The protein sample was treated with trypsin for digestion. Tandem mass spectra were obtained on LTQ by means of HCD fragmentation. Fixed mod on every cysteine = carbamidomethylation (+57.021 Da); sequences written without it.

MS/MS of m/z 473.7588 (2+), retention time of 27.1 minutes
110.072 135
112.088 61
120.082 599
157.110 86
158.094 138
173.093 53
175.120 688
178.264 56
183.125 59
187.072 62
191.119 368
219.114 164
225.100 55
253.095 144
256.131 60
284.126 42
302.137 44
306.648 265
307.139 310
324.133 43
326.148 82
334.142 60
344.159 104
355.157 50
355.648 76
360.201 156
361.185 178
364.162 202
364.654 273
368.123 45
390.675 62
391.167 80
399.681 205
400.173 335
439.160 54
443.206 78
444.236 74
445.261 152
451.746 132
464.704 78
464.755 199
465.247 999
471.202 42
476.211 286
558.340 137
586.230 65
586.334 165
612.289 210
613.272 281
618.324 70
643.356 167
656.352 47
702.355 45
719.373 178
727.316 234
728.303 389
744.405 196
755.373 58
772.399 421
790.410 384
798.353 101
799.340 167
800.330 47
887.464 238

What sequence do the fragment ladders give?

The precursor, m/z 473.7588 with charge state 2+, has neutral mass 945.503 Da.

y series, C-terminal residue first, counted from water plus a proton (19.018):
y1 175.120: +156.102 = R
y ion 361.185: +186.065 = possibly W, or A + D, or E + G (order not shown)
y ion 618.324: +257.139 = possibly E + K, or R + T (order not shown)
y ion 719.373: +101.049 = T
y ion 790.410: +71.037 = A
How far from the last y ion to MH+? 156.10 = R

b-ion ladder, read starting at the N-terminus, from a single proton (1.007):
b ion 586.334: +585.327 = a gap, not read here
b ion 643.356: +57.022 = G
b ion 772.399: +129.043 = E
Subtract the last b ion from the whole peptide (MH+, less water): 156.10 = R

These singly charged ions give only part of the sequence: RAT{257.139}GER.

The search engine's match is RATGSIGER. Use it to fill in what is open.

- GSI: calculated 257.138, observed 257.139
Its calculated mass is 945.499 Da, and the precursor gives 945.503.

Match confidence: 99%
Peak labels:
parent-17(2+): 465.247
y1: 175.120
b8: 772.399
y8: 790.410
parent-18(2+): 464.755
a8: 744.405
y3: 361.185
y7: 719.373
b7: 643.356
b6: 586.334
y1-17: 158.094
a6: 558.340
y3-17: 344.159
y1-18: 157.110
y6: 618.324
imm(R-17): 112.088
b8-17: 755.373
Further peaks fit a co-eluting peptide: FADHDANR [z=2] - b2 219.114, b3 334.142, y3 360.201, b4 471.202, b5 586.230, y5 612.289, y6 727.316, y7 798.353